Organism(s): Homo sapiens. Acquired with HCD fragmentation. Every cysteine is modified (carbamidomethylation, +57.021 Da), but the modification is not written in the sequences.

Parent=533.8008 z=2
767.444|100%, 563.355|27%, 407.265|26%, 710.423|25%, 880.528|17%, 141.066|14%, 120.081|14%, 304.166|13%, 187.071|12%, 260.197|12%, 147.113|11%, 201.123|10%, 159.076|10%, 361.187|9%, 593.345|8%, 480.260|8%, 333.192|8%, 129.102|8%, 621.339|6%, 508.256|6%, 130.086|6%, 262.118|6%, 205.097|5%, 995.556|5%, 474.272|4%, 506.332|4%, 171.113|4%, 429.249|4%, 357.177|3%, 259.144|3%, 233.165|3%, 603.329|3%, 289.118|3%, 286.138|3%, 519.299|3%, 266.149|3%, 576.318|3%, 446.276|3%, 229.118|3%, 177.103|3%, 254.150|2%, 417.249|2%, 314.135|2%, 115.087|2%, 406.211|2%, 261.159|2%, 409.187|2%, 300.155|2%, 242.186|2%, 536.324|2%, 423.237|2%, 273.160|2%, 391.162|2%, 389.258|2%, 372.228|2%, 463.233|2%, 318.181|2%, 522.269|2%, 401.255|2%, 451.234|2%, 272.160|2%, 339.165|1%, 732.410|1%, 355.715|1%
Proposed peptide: ADIGFGVFLK 0.99
Modifications: none
Explained intensity: 77%
Backbone bonds with an ion: 9 of 9
Protein: SEC14-like protein 3 (SEC14L3, Q9UDX4)
Residues: 312-321
Taxon: Homo sapiens
Observed mass: 1065.587 Da
Peak annotations:
| m/z | ion |
|---|---|
| 767.444 | y7 |
| 563.355 | y5 |
| 407.265 | y3 |
| 710.423 | y6 |
| 880.528 | y8 |
| 120.081 | imm F |
| 304.166 | internal-FGV |
| 187.071 | b2 |
| 260.197 | y2 |
| 147.113 | y1 |
| 201.123 | internal-DI-CO |
| 159.076 | a2 |
| 361.187 | internal-GFGV |
| 129.102 | y1-H2O |
| 130.086 | y1-NH3 |
| 262.118 | internal-GFG |
| 205.097 | internal-GF |
| 995.556 | y9 |
| 506.332 | y4 |
| 171.113 | internal-IG |
| 357.177 | b4 |
| 233.165 | internal-FL-CO |
| 286.138 | internal-DIG |
| 229.118 | internal-DI |
| 177.103 | internal-GF-CO |
| 417.249 | internal-GVFL |
| 261.159 | internal-FL |
| 300.155 | b3 |
| 242.186 | y2-H2O |
| 389.258 | y3-H2O |
| 318.181 | internal-IGF |
| 451.234 | internal-FGVF |
| 272.160 | a3 |
| 339.165 | b4-H2O |
| 355.715 | y6^2 |